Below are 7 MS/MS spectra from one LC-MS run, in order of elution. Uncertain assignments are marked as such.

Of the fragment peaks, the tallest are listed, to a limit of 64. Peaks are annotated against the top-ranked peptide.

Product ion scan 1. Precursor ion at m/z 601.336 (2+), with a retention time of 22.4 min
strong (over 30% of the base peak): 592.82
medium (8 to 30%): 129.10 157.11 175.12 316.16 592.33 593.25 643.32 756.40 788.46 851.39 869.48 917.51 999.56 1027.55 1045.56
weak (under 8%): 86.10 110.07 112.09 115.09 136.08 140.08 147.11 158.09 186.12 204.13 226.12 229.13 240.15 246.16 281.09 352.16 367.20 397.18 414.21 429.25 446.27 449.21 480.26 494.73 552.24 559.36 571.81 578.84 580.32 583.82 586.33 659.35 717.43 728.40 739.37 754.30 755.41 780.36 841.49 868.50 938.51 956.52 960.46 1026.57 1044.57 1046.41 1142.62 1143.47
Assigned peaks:
175.12	y1+
246.16	y2+
446.27	y4+
559.36	y5+
717.43	y7+
788.46	y8+
917.51	y9+
1045.56	y10+
414.21	b3+
643.32	b6+
756.40	b7+
869.48	b8+
956.52	b9+
1027.55	b10+
157.11	y1-H2O+
158.09	y1-NH3+
229.13	y2-NH3+
316.16	y3-NH3+
429.25	y4-NH3+
397.18	b3-NH3+
739.37	b7-NH3+
938.51	b9-H2O+
728.40	a7+
841.49	a8+
999.56	a10+
592.33	prec-H2O++
592.82	prec-NH3++
86.10	Imm-L/I
112.09	Imm-R-NH3
Rank 1: RQQ[+0.9840]ASAIISAR
Confidence: 0.90
Alternative assignments: RQ[+0.9840]QASAIISAR [0.10]
Chemical formula: C49H88N18O17; Calculated mass: 1200.6575 Da; Explained intensity: 69%; Backbone bonds with an ion: 9 of 10; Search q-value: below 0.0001; Measured neutral mass: 1200.657 Da

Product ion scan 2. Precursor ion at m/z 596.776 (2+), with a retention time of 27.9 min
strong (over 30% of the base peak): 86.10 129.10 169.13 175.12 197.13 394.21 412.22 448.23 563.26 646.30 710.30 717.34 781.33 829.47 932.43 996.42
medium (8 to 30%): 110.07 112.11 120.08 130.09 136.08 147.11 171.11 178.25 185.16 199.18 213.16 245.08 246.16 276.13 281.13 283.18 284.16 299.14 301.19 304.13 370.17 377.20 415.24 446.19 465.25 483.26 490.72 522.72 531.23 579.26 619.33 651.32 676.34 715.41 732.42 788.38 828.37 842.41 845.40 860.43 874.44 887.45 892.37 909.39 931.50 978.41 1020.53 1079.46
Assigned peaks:
175.12	y1+
246.16	y2+
377.20	y3+
448.23	y4+
563.26	y5+
710.30	y6+
781.33	y7+
909.39	y8+
996.42	y9+
197.13	b2+
284.16	b3+
412.22	b4+
483.26	b5+
646.30	y6-CH4SO+
717.34	y7-CH4SO+
845.40	y8-CH4SO+
892.37	y8-NH3+
446.19	y8-H2O++
932.43	y9-CH4SO+
978.41	y9-H2O+
394.21	b4-H2O+
465.25	b5-H2O+
112.11	a1+
169.13	a2+
86.10	Imm-L/I
Rank 1: [+26.0157]-IGSQAM[+15.9949]DAMAR
Confidence: 0.80
Alternative assignments: another sequence or form [0.20]
Measured neutral mass: 1191.537 Da

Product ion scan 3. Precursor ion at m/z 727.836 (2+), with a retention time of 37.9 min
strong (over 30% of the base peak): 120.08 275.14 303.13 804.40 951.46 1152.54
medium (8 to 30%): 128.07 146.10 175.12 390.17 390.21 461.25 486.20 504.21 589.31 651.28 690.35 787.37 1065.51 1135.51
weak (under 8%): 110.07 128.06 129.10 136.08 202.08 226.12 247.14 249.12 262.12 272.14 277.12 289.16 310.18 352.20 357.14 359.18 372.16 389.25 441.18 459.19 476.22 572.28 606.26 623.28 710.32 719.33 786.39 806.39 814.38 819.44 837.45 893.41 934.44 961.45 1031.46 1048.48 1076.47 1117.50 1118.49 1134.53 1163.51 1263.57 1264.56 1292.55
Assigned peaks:
175.12	y1+
289.16	y2+
390.21	y3+
461.25	y4+
589.31	y5+
690.35	y6+
804.40	y7+
951.46	y8+
1065.51	y9+
1152.54	y10+
303.13	b2+
390.17	b3+
504.21	b4+
651.28	b5+
272.14	y2-NH3+
572.28	y5-NH3+
786.39	y7-H2O+
787.37	y7-NH3+
934.44	y8-NH3+
1048.48	y9-NH3+
1134.53	y10-H2O+
1135.51	y10-NH3+
1263.57	y11-H2O+
1264.56	y11-NH3+
372.16	b3-H2O+
486.20	b4-H2O+
146.10	a1+
275.14	a2+
476.22	a4+
623.28	a5+
202.08	internal-SN
262.12	internal-NF
120.08	Imm-F
Rank 1: [+26.0157]-FESNFNTQATNR
Confidence: 0.85
Alternative assignments: another sequence or form [0.15]
Calculated mass: 1453.6586 Da; Explained intensity: 85%; Backbone bonds with an ion: 10 of 11; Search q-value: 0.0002; Measured neutral mass: 1453.657 Da

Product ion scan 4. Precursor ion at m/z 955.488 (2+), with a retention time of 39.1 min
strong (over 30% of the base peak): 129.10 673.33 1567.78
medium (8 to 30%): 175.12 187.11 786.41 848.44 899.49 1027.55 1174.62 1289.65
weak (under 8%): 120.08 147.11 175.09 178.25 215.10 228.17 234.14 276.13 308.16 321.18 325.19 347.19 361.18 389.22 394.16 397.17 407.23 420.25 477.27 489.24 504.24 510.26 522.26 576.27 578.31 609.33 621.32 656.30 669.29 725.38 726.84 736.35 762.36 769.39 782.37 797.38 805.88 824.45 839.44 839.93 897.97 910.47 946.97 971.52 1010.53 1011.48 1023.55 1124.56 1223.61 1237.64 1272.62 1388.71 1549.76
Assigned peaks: nothing assigned
Rank 1: none found
Measured neutral mass: 1908.961 Da

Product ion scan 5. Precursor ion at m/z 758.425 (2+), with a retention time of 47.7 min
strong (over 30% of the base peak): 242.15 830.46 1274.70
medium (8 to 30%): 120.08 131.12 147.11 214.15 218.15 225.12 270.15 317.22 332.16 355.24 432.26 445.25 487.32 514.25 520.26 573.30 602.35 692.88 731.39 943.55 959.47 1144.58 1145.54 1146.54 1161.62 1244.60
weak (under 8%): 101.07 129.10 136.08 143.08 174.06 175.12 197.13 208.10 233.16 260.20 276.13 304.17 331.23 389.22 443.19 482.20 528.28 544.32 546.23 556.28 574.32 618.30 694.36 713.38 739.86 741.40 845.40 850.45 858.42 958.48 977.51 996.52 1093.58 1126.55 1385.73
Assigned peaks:
147.11	y1+
218.15	y2+
317.22	y3+
487.32	y5+
602.35	y6+
731.39	y7+
830.46	y8+
943.55	y9+
1161.62	y10+
1274.70	y11+
242.15	b2+
355.24	b3+
573.30	b4+
129.10	y1-H2O+
713.38	y7-H2O+
1385.73	y12-NH3+
692.88	y12-H2O++
225.12	b2-NH3+
556.28	b4-NH3+
214.15	a2+
304.17	internal-IW[+31.9898]-CO
332.16	internal-IW[+31.9898]
445.25	internal-IW[+31.9898]I
544.32	internal-IW[+31.9898]IV
101.07	Imm-Q
Rank 1: LQIW[+31.9898]IVEDGIVAK
Confidence: 0.90
Chemical formula: C70H114N16O21; Calculated mass: 1514.8344 Da; Explained intensity: 62%; Backbone bonds with an ion: 10 of 12; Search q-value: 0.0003; Measured neutral mass: 1514.835 Da

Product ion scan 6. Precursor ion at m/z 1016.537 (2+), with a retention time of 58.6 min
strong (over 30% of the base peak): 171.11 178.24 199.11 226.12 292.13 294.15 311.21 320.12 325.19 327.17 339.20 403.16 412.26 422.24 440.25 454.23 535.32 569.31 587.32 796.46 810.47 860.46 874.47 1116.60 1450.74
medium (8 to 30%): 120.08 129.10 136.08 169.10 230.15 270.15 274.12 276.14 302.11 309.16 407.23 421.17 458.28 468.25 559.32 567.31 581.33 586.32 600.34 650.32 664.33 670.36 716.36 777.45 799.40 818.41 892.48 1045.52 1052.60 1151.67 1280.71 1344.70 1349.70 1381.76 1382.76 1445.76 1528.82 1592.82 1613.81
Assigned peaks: nothing assigned
Rank 1: unknown
Measured neutral mass: 2031.059 Da

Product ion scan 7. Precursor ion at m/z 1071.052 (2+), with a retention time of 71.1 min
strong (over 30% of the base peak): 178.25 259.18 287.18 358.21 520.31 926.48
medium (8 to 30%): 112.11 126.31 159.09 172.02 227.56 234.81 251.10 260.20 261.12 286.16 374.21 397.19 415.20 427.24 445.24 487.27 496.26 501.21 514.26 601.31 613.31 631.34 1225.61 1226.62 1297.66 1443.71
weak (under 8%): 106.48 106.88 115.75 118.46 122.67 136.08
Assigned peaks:
260.20	y2+
520.31	y4+
287.18	b2+
358.21	b3+
445.24	b4+
631.34	y5-H2O+
427.24	b4-H2O+
613.31	b5-H2O+
259.18	a2+
261.12	internal-PY
374.21	internal-PYI
501.21	internal-WQEG
136.08	Imm-Y
159.09	Imm-W
Rank 1: [+26.0157]-FLASWQEGLGTYLEPYIK
Confidence: 0.40
Alternative assignments: another sequence or form [0.60]
Measured neutral mass: 2140.089 Da

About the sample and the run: Source organism: Prevotella intermedia ATCC 25611 = DSM 20706. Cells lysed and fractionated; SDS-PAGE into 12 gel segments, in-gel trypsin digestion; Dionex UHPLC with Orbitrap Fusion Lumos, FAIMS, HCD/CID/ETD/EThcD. Recorded for this sample: strain: ATCC 25611. Proteins were digested with trypsin. Instrument | Orbitrap Fusion Lumos.